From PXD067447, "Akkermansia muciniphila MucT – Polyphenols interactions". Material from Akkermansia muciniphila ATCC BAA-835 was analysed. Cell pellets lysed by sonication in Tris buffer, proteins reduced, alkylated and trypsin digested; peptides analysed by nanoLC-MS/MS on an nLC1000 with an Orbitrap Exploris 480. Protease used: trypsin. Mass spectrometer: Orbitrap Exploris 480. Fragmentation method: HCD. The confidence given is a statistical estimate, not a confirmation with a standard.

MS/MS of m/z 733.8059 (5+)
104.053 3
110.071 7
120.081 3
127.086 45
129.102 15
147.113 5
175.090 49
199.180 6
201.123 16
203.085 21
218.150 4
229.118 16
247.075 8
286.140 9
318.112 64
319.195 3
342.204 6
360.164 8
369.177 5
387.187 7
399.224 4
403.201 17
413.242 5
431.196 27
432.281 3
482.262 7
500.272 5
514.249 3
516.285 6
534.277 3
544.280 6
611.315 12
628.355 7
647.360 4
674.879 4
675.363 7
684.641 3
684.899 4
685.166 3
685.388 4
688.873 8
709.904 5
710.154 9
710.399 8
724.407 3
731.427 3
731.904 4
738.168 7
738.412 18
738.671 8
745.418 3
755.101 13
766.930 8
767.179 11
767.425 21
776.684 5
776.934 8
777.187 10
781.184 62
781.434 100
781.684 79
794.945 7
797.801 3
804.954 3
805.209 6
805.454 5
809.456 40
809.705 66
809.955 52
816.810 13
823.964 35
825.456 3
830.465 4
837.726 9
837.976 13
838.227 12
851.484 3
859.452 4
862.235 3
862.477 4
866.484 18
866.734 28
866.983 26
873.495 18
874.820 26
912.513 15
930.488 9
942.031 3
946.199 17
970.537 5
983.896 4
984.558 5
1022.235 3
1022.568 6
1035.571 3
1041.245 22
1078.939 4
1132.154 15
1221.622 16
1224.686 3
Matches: {"AMDLIGDLTLC(pam)GKPILGHVIAIKPGHGPNTELTAK": 0.75}
Peaks accounted for: 318.112 = b3; 175.090 = a2; 823.964 = y16++; 431.196 = b4; 874.820 = y25+++; 1041.245 = y30+++; 767.425 = y15++; 203.085 = b2; 873.495 = y17++; 403.201 = a4; 946.199 = y27+++; 201.123 = y2-NH3; 1221.622 = y12; 1132.154 = y22++; 129.102 = y1-H2O; 912.513 = b26+++; 755.101 = y22+++; 816.810 = y24+++; 611.315 = y12++; 286.140 = IGD internal; 930.488 = y9; 628.355 = y18+++; 675.363 = y13++; 387.187 = GDLT internal; 110.071 = immonium H; 544.280 = b5; 342.204 = DLI internal; 1022.568 = y29+++ M+1; 516.285 = a5; 970.537 = y19++; 147.113 = y1; 1078.939 = y31+++; 647.360 = y19+++; 983.896 = y28+++; 218.150 = y2; 731.904 = y14++; 399.224 = DLIG internal; 104.053 = immonium M; 534.277 = y10++; 942.031 = y18++; 319.195 = y3; 432.281 = y4; 1022.235 = y29+++; 1035.571 = b30+++; 797.801 = y23+++